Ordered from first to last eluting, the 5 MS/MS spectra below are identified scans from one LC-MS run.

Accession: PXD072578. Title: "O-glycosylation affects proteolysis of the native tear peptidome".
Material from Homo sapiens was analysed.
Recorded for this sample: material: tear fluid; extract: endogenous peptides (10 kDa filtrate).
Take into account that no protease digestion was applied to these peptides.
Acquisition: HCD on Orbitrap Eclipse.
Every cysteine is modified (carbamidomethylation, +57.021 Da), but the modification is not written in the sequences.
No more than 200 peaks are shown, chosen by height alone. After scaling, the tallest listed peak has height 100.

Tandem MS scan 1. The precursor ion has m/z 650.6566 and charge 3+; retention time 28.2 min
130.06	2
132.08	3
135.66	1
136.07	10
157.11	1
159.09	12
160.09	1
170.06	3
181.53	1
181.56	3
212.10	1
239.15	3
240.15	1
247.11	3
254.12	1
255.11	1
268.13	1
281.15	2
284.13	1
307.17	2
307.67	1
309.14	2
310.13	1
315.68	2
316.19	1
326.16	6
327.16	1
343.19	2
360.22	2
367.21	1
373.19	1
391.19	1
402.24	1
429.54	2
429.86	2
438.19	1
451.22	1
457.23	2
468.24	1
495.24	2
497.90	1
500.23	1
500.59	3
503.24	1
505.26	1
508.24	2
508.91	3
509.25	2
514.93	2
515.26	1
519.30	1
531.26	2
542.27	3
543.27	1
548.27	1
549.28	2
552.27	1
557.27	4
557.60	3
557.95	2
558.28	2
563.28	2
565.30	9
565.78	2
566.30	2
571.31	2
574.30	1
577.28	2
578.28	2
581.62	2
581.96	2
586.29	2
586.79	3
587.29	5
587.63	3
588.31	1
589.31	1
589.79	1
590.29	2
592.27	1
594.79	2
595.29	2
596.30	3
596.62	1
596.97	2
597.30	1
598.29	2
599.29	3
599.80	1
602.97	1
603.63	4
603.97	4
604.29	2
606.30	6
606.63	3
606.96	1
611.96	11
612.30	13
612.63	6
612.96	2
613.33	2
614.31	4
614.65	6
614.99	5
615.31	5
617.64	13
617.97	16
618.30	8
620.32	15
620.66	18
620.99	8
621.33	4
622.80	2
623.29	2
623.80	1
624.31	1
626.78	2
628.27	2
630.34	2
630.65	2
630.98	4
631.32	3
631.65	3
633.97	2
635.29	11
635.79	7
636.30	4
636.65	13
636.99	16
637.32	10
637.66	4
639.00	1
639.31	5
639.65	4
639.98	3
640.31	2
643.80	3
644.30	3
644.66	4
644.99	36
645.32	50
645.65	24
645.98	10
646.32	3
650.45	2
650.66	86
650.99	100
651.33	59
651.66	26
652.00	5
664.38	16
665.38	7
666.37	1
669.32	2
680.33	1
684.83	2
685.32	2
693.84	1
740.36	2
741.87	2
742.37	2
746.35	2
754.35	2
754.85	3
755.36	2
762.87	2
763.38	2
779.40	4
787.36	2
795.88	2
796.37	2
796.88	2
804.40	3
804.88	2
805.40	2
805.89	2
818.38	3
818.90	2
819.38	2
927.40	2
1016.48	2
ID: WRNRCQNRDVRQYV - 99%
Bonds covered: 10 of 13
Organism: Homo sapiens
Matched peaks: imm(Y) (136.07) | imm(W) (159.09) | imm(W) isotope (160.09) | y2 (281.15) | b4++ (307.17) | b2-NH3 (326.16) | b2-NH3 isotope (327.16) | b2 (343.19) | b6++ (451.22) | b3 (457.23) | b7++ (508.24) | y4-NH3 (548.27) | y4 (565.30) | y4 isotope (566.30) | b8-H2O++ (577.28) | b8++ (586.29) | y9++ (589.31) | b4-NH3 (596.30) | b4 (613.33) | b9-NH3++ (635.29) | b9-NH3++ isotope (635.79) | b9++ (643.80) | b9++ isotope (644.30) | prec-H2O+++ (644.66) | prec-NH3+++ (644.99) | prec-NH3+++ isotope (645.32) | prec-NH3+++ 2nd isotope (645.65) | prec-NH3+++ 3rd isotope (645.98) | prec+++ (650.66) | prec+++ isotope (650.99) | prec+++ 2nd isotope (651.33) | prec+++ 3rd isotope (651.66) | y5 (664.38) | y5 isotope (665.38) | y10++ (669.32) | b10-NH3++ (684.83) | b11-NH3++ (762.87) | b11-NH3++ isotope (763.38) | y6 (779.40) | y12-NH3++ (795.88) | y12++ (804.40)

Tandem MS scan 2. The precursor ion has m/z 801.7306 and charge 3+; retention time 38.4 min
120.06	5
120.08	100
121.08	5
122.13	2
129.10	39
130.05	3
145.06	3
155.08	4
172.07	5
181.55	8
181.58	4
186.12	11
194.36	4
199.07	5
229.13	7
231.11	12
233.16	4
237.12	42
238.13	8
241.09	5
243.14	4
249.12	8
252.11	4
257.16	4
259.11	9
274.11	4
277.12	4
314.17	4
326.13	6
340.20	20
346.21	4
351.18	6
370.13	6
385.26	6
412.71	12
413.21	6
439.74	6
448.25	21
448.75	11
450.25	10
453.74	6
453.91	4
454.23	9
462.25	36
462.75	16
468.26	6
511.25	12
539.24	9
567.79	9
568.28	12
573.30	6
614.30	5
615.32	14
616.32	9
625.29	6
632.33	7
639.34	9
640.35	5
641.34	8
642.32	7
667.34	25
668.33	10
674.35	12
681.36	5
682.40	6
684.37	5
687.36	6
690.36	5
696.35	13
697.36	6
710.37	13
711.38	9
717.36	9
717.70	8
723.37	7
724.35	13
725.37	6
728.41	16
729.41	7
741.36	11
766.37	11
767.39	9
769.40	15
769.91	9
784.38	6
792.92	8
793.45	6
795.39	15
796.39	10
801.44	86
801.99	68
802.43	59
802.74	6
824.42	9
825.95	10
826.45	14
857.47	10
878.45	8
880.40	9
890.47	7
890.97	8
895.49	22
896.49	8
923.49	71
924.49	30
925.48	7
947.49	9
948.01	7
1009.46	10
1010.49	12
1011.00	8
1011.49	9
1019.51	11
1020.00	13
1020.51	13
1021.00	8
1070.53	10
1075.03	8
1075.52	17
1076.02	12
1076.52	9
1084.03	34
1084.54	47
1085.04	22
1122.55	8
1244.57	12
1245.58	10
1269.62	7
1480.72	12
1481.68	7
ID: KAGKGMHGGVPGGKQFIENGSEFA - 99%
Bonds covered: 14 of 23
Organism: Homo sapiens
Matched peaks: b3-H2O++ (120.08) | internal GS (145.06) | internal PG (155.08) | internal GK (186.12) | y2 (237.12) | y2 isotope (238.13) | b3 (257.16) | internal PGGK (340.20) | b4 (385.26) | b9++ (412.71) | b9++ isotope (413.21) | b10-NH3++ (453.74) | b10++ (462.25) | b10++ isotope (462.75) | internal PGGKQ (468.26) | b13++ (567.79) | b6 (573.30) | internal PGGKQF (615.32) | b15-NH3++ (687.36) | b7 (710.37) | b7 isotope (711.38) | b8 (767.39) | b16++ (769.40) | b16++ isotope (769.91) | b9 (824.42) | b17++ (825.95) | b18++ (890.47) | b18++ isotope (890.97) | a10 (895.49) | a10 isotope (896.49) | b10 (923.49) | b10 isotope (924.49) | b19++ (947.49) | b21-H2O++ (1010.49) | b21-NH3++ (1011.00) | b21++ (1019.51) | b22-H2O++ (1075.03) | b22-NH3++ (1075.52) | b22-NH3++ isotope (1076.02) | b22-NH3++ 2nd isotope (1076.52) | b22++ (1084.03) | b22++ isotope (1084.54) | b22++ 2nd isotope (1085.04) | y11 (1269.62) | y14 (1480.72)

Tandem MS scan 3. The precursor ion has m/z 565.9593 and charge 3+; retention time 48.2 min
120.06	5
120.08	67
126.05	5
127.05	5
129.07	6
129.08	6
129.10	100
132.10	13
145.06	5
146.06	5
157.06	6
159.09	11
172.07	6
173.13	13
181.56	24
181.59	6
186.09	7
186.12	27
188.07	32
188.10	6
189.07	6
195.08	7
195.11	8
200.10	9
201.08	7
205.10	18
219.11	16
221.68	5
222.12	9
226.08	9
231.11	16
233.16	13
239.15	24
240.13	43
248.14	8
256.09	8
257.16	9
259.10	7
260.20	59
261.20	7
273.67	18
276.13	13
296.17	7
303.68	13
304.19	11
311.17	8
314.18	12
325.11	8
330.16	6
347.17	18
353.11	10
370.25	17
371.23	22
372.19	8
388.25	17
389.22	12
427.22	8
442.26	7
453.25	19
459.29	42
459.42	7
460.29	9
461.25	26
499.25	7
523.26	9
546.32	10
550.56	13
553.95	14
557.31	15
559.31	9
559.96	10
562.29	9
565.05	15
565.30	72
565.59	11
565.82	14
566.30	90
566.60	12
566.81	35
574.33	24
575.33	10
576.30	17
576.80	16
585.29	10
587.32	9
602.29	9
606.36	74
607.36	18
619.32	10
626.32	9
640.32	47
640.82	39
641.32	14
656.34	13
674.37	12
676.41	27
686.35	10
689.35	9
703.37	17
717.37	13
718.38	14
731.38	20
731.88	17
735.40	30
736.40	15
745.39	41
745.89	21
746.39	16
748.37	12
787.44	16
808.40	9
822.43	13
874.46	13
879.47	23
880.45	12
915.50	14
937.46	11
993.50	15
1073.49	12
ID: GKQFIENGSEFAQKL - 99%
Bonds covered: 12 of 14
Organism: Homo sapiens
Matched peaks: imm(F) (120.08) | y1 (132.10) | b2 (186.12) | b4-H2O++ (222.12) | internal NGS (259.10) | y2 (260.20) | y2 isotope (261.20) | b3-H2O (296.17) | y5++ (303.68) | y5++ isotope (304.19) | b3 (314.18) | internal FAQ (347.17) | y3-H2O (370.25) | y3-NH3 (371.23) | y3 (388.25) | internal QFI (389.22) | y4-NH3 (442.26) | y4 (459.29) | y4 isotope (460.29) | b4 (461.25) | b5-NH3 (557.31) | prec-H2O+++ (559.96) | b5 (574.33) | b5 isotope (575.33) | y5 (606.36) | y5 isotope (607.36) | b6-NH3 (686.35) | b6 (703.37) | y6-NH3 (718.38) | y6 (735.40) | y7 (822.43) | y9 (993.50) | b10-NH3 (1073.49)

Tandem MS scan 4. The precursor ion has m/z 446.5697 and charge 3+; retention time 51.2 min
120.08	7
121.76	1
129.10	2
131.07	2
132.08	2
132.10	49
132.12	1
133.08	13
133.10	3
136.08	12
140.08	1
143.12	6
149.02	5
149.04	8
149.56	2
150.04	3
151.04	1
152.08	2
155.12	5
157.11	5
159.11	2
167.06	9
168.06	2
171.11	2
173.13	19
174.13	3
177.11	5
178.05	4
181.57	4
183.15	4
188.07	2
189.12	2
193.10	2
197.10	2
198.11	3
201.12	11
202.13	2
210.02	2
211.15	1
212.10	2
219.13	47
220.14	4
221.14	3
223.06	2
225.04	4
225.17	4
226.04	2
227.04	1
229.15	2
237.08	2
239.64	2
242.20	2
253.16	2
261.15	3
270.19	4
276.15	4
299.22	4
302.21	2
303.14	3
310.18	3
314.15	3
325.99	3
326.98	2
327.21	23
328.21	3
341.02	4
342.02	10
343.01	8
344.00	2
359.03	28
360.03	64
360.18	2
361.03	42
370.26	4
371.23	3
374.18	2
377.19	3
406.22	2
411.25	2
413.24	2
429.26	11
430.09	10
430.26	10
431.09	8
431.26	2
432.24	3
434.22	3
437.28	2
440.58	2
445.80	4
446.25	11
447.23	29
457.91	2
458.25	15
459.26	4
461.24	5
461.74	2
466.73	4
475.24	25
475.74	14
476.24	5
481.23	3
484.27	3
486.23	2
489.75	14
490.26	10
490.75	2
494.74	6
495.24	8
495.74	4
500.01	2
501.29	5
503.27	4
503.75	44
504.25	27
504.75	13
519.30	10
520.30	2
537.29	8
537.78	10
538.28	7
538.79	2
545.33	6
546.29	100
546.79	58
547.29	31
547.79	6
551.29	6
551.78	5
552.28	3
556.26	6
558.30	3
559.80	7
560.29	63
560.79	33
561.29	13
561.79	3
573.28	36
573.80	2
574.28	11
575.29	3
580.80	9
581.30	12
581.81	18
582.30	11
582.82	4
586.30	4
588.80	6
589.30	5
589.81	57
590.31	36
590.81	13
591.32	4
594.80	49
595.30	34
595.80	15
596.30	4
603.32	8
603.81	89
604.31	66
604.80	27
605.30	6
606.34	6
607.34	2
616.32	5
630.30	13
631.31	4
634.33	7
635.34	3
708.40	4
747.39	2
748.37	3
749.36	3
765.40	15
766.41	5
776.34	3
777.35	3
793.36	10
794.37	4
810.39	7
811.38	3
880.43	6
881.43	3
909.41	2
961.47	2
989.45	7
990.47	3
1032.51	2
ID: RLGMDGYRGISL - 99%
Bonds covered: 10 of 11
Organism: Homo sapiens
Matched peaks: y1 (132.10) | y1 isotope (133.10) | imm(Y) (136.08) | internal LG-CO (143.12) | internal LG (171.11) | y2-H2O (201.12) | y2-H2O isotope (202.13) | y2 (219.13) | y2 isotope (220.14) | a2 (242.20) | b2-NH3 (253.16) | b2 (270.19) | a3 (299.22) | b3 (327.21) | y4-H2O (371.23) | internal GYR (377.19) | a4 (430.26) | a4 isotope (431.26) | internal GYRG (434.22) | b4 (458.25) | b4 isotope (459.26) | b8++ (475.24) | b8++ isotope (475.74) | b8++ 2nd isotope (476.24) | b9-H2O++ (494.74) | b9++ (503.75) | b9++ isotope (504.25) | b9++ 2nd isotope (504.75) | y5 (545.33) | b10-H2O++ (551.29) | b10-NH3++ (551.78) | b10-NH3++ isotope (552.28) | b5-NH3 (556.26) | b10++ (560.29) | b10++ isotope (560.79) | b10++ 2nd isotope (561.29) | b10++ 3rd isotope (561.79) | b5 (573.28) | b5 isotope (574.28) | b5 2nd isotope (575.29) | b11-H2O++ (594.80) | b11-H2O++ isotope (595.30) | b11-H2O++ 2nd isotope (595.80) | b11-H2O++ 3rd isotope (596.30) | b11++ (603.81) | b11++ isotope (604.31) | b11++ 2nd isotope (604.80) | b11++ 3rd isotope (605.30) | b6 (630.30) | b6 isotope (631.31) | y6 (708.40) | b7-NH3 (776.34) | b7-NH3 isotope (777.35) | b7 (793.36) | b7 isotope (794.37)

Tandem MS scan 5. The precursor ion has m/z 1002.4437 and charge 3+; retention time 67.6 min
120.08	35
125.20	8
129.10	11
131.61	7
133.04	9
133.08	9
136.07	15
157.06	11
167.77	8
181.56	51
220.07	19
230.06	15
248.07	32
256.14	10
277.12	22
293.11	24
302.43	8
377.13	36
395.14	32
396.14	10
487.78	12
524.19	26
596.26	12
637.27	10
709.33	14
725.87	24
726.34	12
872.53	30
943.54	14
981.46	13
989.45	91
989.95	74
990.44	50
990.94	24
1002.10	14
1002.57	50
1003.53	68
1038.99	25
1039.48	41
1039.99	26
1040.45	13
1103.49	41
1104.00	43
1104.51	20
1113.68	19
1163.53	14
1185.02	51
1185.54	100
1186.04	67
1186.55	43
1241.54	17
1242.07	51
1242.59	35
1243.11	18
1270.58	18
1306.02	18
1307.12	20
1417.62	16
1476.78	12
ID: CSFEIYEVPWEDRMSLVNSRCQEA - 90%
Bonds covered: 8 of 23
Organism: Homo sapiens
Matched peaks: imm(F) (120.08) | a1 (133.04) | imm(Y) (136.07) | a2 (220.07) | b2-H2O (230.06) | b2 (248.07) | internal FE (277.12) | internal YE (293.11) | b3-H2O (377.13) | b3 (395.14) | b3 isotope (396.14) | b4 (524.19) | b5 (637.27) | y16++ (989.45) | y16++ isotope (989.95) | y17++ (1038.99) | y17++ isotope (1039.48) | y17++ 2nd isotope (1039.99) | y18++ (1103.49) | y18++ isotope (1104.00) | y10 (1163.53) | y19++ (1185.02) | b20-NH3++ (1241.54)